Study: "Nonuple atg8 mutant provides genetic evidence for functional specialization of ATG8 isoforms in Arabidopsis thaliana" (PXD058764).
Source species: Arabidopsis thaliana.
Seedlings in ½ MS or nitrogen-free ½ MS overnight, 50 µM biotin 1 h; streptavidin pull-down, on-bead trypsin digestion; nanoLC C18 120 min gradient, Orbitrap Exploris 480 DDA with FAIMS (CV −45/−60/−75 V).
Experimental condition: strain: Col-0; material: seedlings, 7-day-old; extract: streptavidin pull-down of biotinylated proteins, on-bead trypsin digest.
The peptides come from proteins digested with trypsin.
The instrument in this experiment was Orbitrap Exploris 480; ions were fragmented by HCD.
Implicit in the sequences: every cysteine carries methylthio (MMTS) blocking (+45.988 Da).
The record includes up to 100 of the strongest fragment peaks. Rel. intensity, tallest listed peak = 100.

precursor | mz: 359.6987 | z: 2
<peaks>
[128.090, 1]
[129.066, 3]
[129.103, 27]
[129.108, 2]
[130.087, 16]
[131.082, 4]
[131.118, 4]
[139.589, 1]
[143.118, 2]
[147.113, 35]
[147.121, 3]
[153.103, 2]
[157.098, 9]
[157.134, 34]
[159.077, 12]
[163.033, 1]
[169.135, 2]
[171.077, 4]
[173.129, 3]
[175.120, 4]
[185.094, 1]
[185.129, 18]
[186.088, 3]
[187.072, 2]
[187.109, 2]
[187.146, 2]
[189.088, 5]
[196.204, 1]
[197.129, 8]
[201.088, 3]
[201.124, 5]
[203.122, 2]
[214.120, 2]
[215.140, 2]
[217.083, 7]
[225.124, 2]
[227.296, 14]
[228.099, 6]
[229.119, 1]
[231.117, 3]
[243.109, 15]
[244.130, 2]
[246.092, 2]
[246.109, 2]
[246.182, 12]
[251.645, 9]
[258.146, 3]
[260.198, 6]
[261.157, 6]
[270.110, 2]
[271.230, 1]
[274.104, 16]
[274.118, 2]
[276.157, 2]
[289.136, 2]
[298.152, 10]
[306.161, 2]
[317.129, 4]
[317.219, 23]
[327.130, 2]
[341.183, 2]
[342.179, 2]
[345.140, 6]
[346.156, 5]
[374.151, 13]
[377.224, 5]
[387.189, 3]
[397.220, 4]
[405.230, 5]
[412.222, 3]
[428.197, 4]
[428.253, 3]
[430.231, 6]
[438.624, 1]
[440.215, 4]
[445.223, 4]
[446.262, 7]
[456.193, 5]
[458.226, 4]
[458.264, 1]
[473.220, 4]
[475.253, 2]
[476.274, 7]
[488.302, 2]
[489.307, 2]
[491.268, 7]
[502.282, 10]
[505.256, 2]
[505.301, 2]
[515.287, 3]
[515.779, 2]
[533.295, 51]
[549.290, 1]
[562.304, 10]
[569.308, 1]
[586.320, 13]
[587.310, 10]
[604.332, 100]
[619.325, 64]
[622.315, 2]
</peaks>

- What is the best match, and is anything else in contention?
  VGANMVK, 99%

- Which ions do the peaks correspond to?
  - 147.113: y1
- 246.182: y2
- 377.224: y3
- 491.268: y4
- 562.304: y5
- 619.325: y6
- 157.098: b2
- 342.179: b4
- 473.220: b5
- 130.087: y1-NH3
- 456.193: b5-NH3
- 129.103: a2
- 445.223: a5
- 243.109: internal GAN
- 317.129: internal ANM
- 374.151: internal GANM

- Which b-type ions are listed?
  b2, b4 and b5.

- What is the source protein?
  Aspartate--tRNA ligase 2, cytoplasmic (IBI1, Q9M084), residues 150 to 156; number of other genes with the same peptide: 1.

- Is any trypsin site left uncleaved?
  Zero missed sites.